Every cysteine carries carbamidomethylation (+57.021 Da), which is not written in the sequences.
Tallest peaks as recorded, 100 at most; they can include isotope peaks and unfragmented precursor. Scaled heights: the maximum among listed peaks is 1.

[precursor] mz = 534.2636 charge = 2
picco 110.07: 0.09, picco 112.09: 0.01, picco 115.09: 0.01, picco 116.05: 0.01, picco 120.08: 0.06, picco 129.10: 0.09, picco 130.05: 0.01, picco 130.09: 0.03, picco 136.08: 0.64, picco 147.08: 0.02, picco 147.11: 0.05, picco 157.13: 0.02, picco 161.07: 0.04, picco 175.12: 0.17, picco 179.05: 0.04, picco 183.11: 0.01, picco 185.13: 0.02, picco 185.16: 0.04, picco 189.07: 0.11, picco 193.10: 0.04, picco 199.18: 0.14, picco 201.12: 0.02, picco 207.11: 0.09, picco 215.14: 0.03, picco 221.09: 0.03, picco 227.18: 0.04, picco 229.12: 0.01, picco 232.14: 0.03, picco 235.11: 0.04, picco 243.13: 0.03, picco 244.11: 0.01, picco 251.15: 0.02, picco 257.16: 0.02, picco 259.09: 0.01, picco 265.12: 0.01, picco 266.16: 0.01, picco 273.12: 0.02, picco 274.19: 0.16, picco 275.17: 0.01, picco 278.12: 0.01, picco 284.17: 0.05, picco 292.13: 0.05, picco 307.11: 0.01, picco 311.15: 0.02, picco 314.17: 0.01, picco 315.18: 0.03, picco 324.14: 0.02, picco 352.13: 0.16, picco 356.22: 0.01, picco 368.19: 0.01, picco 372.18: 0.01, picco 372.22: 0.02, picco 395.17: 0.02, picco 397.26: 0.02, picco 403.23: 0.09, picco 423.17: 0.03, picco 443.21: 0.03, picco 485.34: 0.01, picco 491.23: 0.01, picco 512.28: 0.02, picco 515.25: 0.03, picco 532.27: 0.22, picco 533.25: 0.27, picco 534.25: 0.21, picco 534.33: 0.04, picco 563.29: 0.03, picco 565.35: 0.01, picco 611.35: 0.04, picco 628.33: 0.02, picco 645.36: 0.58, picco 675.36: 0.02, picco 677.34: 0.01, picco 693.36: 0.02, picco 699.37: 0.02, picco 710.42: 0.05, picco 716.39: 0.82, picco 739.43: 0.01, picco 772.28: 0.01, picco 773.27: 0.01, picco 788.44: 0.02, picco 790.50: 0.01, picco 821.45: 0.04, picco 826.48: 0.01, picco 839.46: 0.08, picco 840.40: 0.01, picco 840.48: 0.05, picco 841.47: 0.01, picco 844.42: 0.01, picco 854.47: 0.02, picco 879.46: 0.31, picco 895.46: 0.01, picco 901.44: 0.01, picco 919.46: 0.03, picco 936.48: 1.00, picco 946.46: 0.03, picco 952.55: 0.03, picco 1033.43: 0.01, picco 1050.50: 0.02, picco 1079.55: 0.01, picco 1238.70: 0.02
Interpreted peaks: [(112.09, "imm. R-NH3"), (136.08, "imm. Y"), (157.13, "int AL-CO"), (161.07, "a2"), (175.12, "y1"), (185.13, "int AL"), (189.07, "b2"), (193.10, "int GY-CO"), (201.12, "int EV-CO"), (207.11, "int YA-CO"), (215.14, "int LE-CO"), (221.09, "int GY"), (229.12, "int EV"), (235.11, "int YA"), (243.13, "int LE"), (257.16, "y2-NH3"), (259.09, "int EE"), (274.19, "y2"), (292.13, "int GYA"), (314.17, "int ALE"), (324.14, "a3"), (352.13, "b3"), (372.18, "int LEE"), (395.17, "a4"), (403.23, "y3"), (423.17, "b4"), (443.21, "int ALEE"), (515.25, "y4-NH3"), (532.27, "y4"), (628.33, "y5-NH3"), (645.36, "y5"), (699.37, "y6-NH3"), (716.39, "y6"), (879.46, "y7"), (919.46, "y8-NH3"), (936.48, "y8")]
Candidate peptides:
1) MGYALEEVR	very strong
Modified residues: none
Theoretical neutral mass: 1066.5117 Da
Precursor error: +0.9 ppm
Backbone bonds with an ion: 8 of 8
Probably co-isolated: IIEVVDLHK [z=2] - y1 147.11, b2 227.18, y2 284.17, b3 356.22, y3 397.26, y4 512.28, y5 611.35, y6 710.42, y7 839.46, y8 952.55

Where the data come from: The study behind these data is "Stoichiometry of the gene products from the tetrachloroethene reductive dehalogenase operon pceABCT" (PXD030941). Proteolytic enzyme: trypsin. The instrument in this experiment was Orbitrap Exploris 480.